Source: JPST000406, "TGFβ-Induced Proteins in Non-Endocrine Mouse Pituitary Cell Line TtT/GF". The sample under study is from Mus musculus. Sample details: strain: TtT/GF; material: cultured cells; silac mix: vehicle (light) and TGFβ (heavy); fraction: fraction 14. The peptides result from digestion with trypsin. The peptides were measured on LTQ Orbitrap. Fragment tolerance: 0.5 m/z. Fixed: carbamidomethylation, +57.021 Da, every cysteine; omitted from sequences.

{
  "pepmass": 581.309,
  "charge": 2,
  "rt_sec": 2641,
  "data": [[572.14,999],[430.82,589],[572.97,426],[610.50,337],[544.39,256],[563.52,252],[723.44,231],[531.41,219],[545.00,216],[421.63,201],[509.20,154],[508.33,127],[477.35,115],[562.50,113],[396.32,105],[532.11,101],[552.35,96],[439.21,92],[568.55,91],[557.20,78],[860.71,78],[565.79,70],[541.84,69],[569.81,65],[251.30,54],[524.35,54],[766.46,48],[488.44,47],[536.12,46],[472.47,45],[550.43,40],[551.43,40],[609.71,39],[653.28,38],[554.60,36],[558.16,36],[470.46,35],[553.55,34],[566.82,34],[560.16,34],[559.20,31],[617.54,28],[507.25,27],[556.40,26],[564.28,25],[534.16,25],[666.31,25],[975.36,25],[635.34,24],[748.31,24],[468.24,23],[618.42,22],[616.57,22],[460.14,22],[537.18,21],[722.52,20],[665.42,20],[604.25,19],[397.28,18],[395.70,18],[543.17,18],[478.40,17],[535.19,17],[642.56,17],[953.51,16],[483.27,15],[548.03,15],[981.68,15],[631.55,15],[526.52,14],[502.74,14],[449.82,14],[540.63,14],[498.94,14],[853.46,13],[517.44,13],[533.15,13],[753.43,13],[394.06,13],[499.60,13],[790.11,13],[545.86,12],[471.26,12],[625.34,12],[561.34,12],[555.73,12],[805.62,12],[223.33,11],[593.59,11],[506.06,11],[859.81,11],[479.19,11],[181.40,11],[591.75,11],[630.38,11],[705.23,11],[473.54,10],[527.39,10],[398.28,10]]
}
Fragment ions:
396.32	y3
397.28	y3 M+1
430.82	y7^2
439.21	b3
488.44	y8^2
509.20	y4
524.35	a4
552.35	b4
553.55	b4 M+1
572.14	parent-18^2
610.50	y5
635.34	b5-18
653.28	b5
723.44	y6
748.31	b6-18
766.46	b6
860.71	y7
Possible identities:
* WDHLTLSQR[+6.0201] 0.99
Mods: a heavy SILAC label on R9 | Calculated monoisotopic mass: 1160.6034 Da | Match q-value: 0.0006 | Organism: Mus musculus | Measured neutral mass: 1160.603 Da | Stretches of unproven order: S7-R9